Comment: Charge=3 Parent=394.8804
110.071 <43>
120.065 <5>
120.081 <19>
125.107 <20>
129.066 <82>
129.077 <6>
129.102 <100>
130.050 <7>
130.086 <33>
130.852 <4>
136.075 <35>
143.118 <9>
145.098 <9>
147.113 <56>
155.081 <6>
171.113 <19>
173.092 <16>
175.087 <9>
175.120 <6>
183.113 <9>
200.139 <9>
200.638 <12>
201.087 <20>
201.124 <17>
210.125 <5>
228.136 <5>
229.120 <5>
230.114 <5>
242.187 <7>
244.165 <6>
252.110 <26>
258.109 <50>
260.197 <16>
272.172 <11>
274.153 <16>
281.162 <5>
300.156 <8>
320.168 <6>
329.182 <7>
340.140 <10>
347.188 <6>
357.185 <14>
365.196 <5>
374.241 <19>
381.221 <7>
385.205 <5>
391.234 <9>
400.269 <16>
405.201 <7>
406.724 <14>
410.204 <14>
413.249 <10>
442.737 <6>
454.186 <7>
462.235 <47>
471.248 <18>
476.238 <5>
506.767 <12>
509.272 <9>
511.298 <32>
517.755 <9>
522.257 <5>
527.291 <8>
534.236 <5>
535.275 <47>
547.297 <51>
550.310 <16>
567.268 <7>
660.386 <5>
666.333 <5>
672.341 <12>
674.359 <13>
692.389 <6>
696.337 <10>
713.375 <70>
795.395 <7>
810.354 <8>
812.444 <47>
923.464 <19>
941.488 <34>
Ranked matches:
  IGAEVYHH(ox)LK (good)
  IGAEVYH(ox)HLK (speculative)
Modifications: oxidation on H8
Backbone bonds with an ion: 9 of 9
Order not fixed by the main ion series: none
Peak assignments, assuming the first: {"y1": 147.113, "y2": 260.197, "y3": 413.249, "y4": 550.310, "y5": 713.375, "y5²⁺": 357.185, "y6": 812.444, "y6²⁺": 406.724, "y7": 941.488, "y7²⁺": 471.248, "y8²⁺": 506.767, "y9²⁺": 535.275, "b2": 171.113, "y1-H2O": 129.102, "y1-NH3": 130.086, "y2-H2O": 242.187, "y5-NH3": 696.337, "y7-H2O": 923.464, "y7-H2O²⁺": 462.235, "a2": 143.118, "internal-GA": 129.066, "internal-AE-CO": 173.092, "internal-AE": 201.087, "internal-EV-CO": 201.124, "internal-EV": 229.120, "internal-GAE": 258.109, "internal-AEV": 300.156, "internal-YHH(ox)": 454.186, "internal-YHH(ox)L": 567.268, "imm. H": 110.071, "imm. Y": 136.075}

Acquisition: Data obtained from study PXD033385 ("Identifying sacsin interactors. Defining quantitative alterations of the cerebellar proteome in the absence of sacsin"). Organisms in this study: Homo sapiens and Mus musculus. Sample conditions: strain: C57BL/6; material: cerebellum; genotype: Sacs knockout; extract: whole tissue lysate (8 M urea); method: Orbitrap Exploris 480. The proteins had been digested by trypsin. The fragmentation method was HCD.